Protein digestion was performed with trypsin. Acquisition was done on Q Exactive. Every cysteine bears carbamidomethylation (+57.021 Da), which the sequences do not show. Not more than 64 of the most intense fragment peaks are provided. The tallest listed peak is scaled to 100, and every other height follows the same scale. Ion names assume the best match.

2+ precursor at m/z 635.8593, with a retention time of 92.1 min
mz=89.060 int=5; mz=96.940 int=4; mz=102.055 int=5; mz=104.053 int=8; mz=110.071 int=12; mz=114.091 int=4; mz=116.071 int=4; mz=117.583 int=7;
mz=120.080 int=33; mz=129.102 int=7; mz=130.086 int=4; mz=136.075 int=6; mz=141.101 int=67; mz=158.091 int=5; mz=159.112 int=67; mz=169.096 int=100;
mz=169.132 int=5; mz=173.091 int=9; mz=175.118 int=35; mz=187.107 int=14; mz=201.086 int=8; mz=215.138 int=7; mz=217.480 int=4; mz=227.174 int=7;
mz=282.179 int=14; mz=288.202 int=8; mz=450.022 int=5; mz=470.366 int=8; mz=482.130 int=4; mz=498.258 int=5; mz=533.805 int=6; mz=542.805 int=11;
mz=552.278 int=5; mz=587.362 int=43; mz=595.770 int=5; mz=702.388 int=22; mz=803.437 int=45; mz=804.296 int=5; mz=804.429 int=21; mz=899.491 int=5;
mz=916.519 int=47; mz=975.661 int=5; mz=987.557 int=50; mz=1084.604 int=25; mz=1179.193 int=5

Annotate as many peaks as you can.
175.118 y1
288.202 y2
587.362 y4
702.388 y5
803.437 y6
916.519 y7
987.557 y8
1084.604 y9
542.805 y9 2+
187.107 b2
158.091 y1-NH3
899.491 y7-NH3
533.805 y9-H2O 2+
169.096 b2-H2O
159.112 a2
215.138 LT internal
227.174 LL internal
282.179 PAL internal

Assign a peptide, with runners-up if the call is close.
SVPALTDWLLR
Certainty: confident, 99%

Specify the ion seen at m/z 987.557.
Assignment for m/z 987.557: y8, i.e. the last 8 residues (ALTDWLLR), charge 1+.